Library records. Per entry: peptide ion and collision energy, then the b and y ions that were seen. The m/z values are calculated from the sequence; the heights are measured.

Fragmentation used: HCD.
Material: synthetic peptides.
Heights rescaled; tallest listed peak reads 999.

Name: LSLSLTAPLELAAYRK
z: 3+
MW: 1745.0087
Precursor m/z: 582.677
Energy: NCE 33
 m/z (Th) Intensity     label
=============================
1232.6997       127      y11+
1131.6521       199      y10+
1060.6150       999       y9+
 963.5622       156       y8+
 850.4781       317       y7+
 816.9696       152     y15++
 773.4536       186     y14++
 721.4355       154       y6+
 716.9116       504     y13++
 673.3956       278     y12++
 616.8535       379     y11++
 608.3515       215       y5+
 566.3297       594     y10++
 537.3143       238       y4+
 530.8111       839      y9++
 482.2847       102      y8++
 466.2773       105       y3+
 201.1234       759       b2+
 147.1128       246       y1+

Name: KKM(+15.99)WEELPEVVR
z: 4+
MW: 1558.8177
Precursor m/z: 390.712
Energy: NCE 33
 m/z (Th) Intensity     label
=============================
 961.4811        33       b7+
 848.3971        75       b6+
 719.3545        35       b5+
 599.3511        69       y5+
 594.2919        29      b9++
 590.3119        31       b4+
 529.7706        66      b8++
 502.2984       305       y4+
 481.2442       356      b7++
 424.7022       162      b6++
 404.2326        33       b3+
 373.2558       874       y3+
 300.1792        91      y5++
 295.6596        16      b4++
 274.1874       839       y2+
 257.1972        23       b2+
 187.1315        39      y3++
 175.1190       999       y1+
 129.1022       499      b2++

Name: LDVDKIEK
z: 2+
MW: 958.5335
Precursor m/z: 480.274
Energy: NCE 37
 m/z (Th) Intensity     label
=============================
 846.4567       999       y7+
 731.4298       648       y6+
 632.3614       679       y5+
 571.3086       397       b5+
 517.3344       379       y4+
 423.7320       115      y7++
 407.2213       219      b7++
 389.2395       454       y3+
 366.2185       106      y6++
 276.1554       262       y2+
 229.1183       622       b2+
 147.1128       930       y1+

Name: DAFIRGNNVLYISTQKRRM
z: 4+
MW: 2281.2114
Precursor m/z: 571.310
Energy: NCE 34
 m/z (Th) Intensity     label
=============================
 987.5007        79       b9+
 888.4323       296       b8+
 840.4541        22     y14++
 774.3893        62       b7+
 732.3857        26     b13++
 699.3897       579    y17+++
 697.9005        36     y11++
 660.3464       133       b6+
 650.3669       257    y16+++
 648.3663       999     y10++
 612.6722        77    y15+++
 603.3250        22       b5+
 591.8242       896      y9++
 510.2926       264      y8++
 494.2540        33      b9++
 453.7505       126      y7++
 444.7198        66      b8++
 334.1397        47       b3+
 330.6768        76      b6++
 306.1594        16       y2+
 187.0713       100       b2+
 150.0583        91       y1+

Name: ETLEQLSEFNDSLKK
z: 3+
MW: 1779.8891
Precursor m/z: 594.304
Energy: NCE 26
 m/z (Th) Intensity     label
=============================
1308.6794         4      y11+
1180.6208        57      y10+
1077.5099         4       b9+
1067.5367       149       y9+
 980.5048        67       y8+
 930.4415         3       b8+
 851.4622       135       y7+
 826.4305        66     y14++
 801.3989         5       b7+
 775.9067       532     y13++
 719.3646       999     y12++
 714.3668        15       b6+
 704.3937        96       y6+
 654.8433       797     y11++
 601.2828        19       b5+
 590.8140       752     y10++
 590.3508        42       y5+
 534.2720       658      y9++
 490.7560        78      y8++
 475.3239        61       y4+
 473.2242        18       b4+
 426.2347       107      y7++
 388.2918        12       y3+
 352.7005        19      y6++
 344.1816        18       b3+
 295.6790         6      y5++
 275.2078        33       y2+
 238.1656         8      y4++
 231.0975       110       b2+
 147.1128        58       y1+

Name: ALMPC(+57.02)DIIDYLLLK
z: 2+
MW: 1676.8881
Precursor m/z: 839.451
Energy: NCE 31
 m/z (Th) Intensity     label
=============================
1493.7743        25      y12+
1362.7338       482      y11+
1265.6810       198      y10+
1105.6504       253       y9+
 990.6234        80       y8+
 877.5393       219       y7+
 764.4553       139       y6+
 747.3907       151     y12++
 681.8705       999     y11++
 649.4283       155       y5+
 633.3441        42     y10++
 486.3650        47       y4+
 373.2809        82       y3+
 316.1689        16       b3+
 260.1969       110       y2+
 185.1284       477       b2+
 147.1128       122       y1+

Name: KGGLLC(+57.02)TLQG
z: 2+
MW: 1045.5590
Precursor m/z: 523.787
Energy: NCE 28
 m/z (Th) Intensity     label
=============================
 843.4757       999       b8+
 730.3916       700       b7+
 691.3444        12       y6+
 629.3439       201       b6+
 578.2603        38       y5+
 486.2708        48      b9++
 469.3133       191       b5+
 422.2415        80      b8++
 365.6995       126      b7++
 356.2292        85       b4+
 317.1819        39       y3+
 315.1756        48      b6++
 204.0979       461       y2+
 186.1237        11       b2+

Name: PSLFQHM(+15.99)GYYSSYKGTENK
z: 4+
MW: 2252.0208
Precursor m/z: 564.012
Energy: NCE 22
 m/z (Th) Intensity     label
=============================
 840.8698        23     y14++
 772.3403        91     y13++
 719.3300       507    y18+++
 710.3621        19       b6+
 707.8085        27     b12++
 702.9791        24    b18+++
 698.8226       170     y12++
 690.3193       302    y17+++
 676.3624        47       y6+
 670.3119        13     y11++
 664.9647       239    b17+++
 652.6246       139    y16+++
 620.7764        14     b10++
 603.6018        29    y15+++
 588.7802        38     y10++
 573.3031        32       b5+
 560.9156       105    y14+++
 548.2675       999       y5+
 515.2293        37    y13+++
 507.2485        34      y9++
 463.7325        16      y8++
 429.2024       120      b7++
 355.6847        95      b6++
 338.6848        23      y6++
 261.1557       128       y2+
 185.0921        73       b2+
 147.1128        34       y1+